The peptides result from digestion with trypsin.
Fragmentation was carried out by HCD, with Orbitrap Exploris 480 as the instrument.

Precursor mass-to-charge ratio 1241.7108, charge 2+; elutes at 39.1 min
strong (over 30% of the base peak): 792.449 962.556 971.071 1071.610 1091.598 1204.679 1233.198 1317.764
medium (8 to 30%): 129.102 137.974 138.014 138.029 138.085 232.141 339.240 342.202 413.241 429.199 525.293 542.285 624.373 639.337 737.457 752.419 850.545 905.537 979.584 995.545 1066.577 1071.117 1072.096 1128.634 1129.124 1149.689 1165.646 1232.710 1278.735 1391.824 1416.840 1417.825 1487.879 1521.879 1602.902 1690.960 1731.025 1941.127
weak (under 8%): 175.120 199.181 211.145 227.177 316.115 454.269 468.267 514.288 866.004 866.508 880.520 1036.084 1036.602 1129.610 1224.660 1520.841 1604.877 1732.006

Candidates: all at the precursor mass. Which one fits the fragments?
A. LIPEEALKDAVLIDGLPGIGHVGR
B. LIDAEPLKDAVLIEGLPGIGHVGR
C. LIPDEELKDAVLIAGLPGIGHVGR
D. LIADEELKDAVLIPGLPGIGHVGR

B.

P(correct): 99%
Ion assignments:
175.120 y1
199.181 a2
211.145 int PL
227.177 b2
232.141 y2
316.115 int DAE
339.240 int PLK
342.202 b3
413.241 b4
429.199 int IDAE
454.269 int PLKD
468.267 y4
514.288 a5
525.293 y5
542.285 b5
624.373 int PLKDAV
639.337 b6
752.419 b7
792.449 y8
866.004 y17++
866.508 y17++ 13C
880.520 b8
905.537 y9
962.556 y10
971.071 y19++
995.545 b9
1066.577 b10
1071.117 y21++
1071.610 y21++ 13C
1091.598 y11
1128.634 y22++
1165.646 b11
1204.679 y12
1232.710 precursor-H2O++
1233.198 precursor-NH3++
1278.735 b12
1317.764 y13
1391.824 b13
1416.840 y14
1487.879 y15
1520.841 b14
1602.902 y16
1690.960 b16
1731.025 y17
1941.127 y19